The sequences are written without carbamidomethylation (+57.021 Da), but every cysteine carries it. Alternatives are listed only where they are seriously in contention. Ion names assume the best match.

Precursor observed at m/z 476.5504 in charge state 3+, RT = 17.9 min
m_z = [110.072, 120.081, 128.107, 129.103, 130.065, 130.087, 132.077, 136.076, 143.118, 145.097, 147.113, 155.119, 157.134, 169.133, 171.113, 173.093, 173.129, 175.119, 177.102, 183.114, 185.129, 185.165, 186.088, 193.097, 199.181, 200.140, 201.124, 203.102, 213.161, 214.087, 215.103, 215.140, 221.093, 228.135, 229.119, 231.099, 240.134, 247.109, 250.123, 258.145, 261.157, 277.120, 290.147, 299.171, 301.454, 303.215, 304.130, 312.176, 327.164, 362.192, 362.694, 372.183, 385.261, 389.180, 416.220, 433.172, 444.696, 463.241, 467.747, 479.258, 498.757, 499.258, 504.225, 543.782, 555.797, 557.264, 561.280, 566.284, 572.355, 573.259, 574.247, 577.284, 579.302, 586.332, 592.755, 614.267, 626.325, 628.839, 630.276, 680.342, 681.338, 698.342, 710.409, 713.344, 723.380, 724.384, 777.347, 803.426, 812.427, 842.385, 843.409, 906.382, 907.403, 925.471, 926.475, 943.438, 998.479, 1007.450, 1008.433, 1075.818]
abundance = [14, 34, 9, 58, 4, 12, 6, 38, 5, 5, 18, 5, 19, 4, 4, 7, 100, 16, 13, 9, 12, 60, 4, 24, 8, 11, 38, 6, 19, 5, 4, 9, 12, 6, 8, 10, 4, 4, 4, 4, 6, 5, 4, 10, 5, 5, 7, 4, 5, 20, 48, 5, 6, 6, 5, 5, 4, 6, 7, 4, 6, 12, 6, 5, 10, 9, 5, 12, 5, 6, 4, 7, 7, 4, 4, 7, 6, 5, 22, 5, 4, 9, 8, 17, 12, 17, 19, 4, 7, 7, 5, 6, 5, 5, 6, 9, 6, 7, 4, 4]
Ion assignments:
a2 173.129
b2 201.124
Imm-Y 136.076
Imm-F 120.081
y5 630.276
y6 777.347
y1 175.119
Imm-H 110.072
y5-CH4SO 566.284
b2-H2O 183.114
y8-CH4SO 943.438
y8 1007.450
y10(2+) 614.267
y6(2+) 389.180
y8(2+) 504.225
y4 573.259
y7 906.382
y7-H2O(2+) 444.696
y2 312.176
b3-H2O 240.134
b3 258.145
Top hit: TVGYTEFGNM[Oxidation]HR, probability 99%
Modifications: oxidation on M10
Calculated monoisotopic mass: 1426.6299 Da
Backbone bonds with an ion: 9 of 11
Organism: Danio rerio

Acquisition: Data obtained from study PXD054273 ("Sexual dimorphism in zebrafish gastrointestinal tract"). Material from Danio rerio was analysed. The sample: material: gastrointestinal tract. Digested with trypsin. These are HCD spectra acquired on Q Exactive HF.